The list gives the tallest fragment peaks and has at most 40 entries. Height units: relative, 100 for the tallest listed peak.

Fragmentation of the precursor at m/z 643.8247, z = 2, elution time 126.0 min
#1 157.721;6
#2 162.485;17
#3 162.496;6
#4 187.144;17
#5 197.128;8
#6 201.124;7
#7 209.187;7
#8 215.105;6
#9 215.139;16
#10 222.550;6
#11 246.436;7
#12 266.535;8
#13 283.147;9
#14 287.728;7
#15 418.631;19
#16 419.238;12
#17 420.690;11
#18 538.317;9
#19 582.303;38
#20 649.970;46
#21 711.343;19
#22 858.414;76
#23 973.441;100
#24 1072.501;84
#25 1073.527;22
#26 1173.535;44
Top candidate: ITVDFEYPFR [almost certain]
Modifications: none
Calculated monoisotopic mass: 1285.6343 Da
Mass error: +0.4 ppm
Precursor neutral mass: 1285.635 Da
Residues the ladder does not order: I1-T2, P8-R10
Fragment annotation: y7+ (973.441); y8+ (1072.501); y6+ (858.414); y4+ (582.303); y5+ (711.343); a2+ (187.144); b2+ (215.139); y3+ (419.238); b2-H2O+ (197.128); internal TV (201.124)

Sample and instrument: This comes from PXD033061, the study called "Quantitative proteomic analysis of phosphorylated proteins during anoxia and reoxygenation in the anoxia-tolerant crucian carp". Source organism: Carassius carassius. Brain tissue lysed, acetone-precipitated, reduced, alkylated and trypsin-digested; phosphopeptides enriched on TiO2; nano-LC C18 50 cm, 180 min gradient; Q Exactive data-dependent top-10 HCD, label-free quantitation. Recorded for this sample: material: brain; extract: phosphopeptides (TiO2 enrichment). Protease: trypsin. Instrument: Q Exactive.